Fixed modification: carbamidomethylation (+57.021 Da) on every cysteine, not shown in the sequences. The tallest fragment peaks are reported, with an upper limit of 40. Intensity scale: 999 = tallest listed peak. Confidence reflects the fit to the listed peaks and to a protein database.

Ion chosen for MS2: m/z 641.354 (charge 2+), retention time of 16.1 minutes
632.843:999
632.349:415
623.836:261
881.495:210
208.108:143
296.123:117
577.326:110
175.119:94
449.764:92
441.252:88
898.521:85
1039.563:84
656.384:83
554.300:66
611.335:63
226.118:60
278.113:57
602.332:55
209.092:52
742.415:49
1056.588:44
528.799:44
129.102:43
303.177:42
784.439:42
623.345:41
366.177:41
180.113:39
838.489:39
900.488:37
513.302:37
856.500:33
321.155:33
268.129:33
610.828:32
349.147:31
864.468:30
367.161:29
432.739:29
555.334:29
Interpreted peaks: 175.12 (y1), 208.11 (b2-H2O), 209.09 (b2-NH3), 226.12 (b2), 296.12 (b3-NH3), 303.18 (y2), 366.18 (b4-H2O), 367.16 (b4-NH3), 441.25 (y7-NH3 2+), 449.76 (y7 2+), 528.80 (y9 2+), 554.30 (b10 2+), 555.33 (y4-NH3), 577.33 (y10 2+), 632.35 (precursor-H2O 2+), 632.84 (precursor-NH3 2+), 656.38 (y5-NH3), 784.44 (y6-NH3), 881.50 (y7-NH3), 898.52 (y7), 1039.56 (y9-NH3), 1056.59 (y9)
Candidate peptides:
* QPSAPQTLRQR 0.99
Modified residues: none; Calculated monoisotopic mass: 1280.6949 Da; Share of listed intensity explained: 76%; Measured neutral mass: 1280.693 Da; Residues the ladder does not order: S3-A4, P5-R9

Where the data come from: Experimental condition: run type: standard. Frag. method: HCD. Sample: chemically synthesised peptides.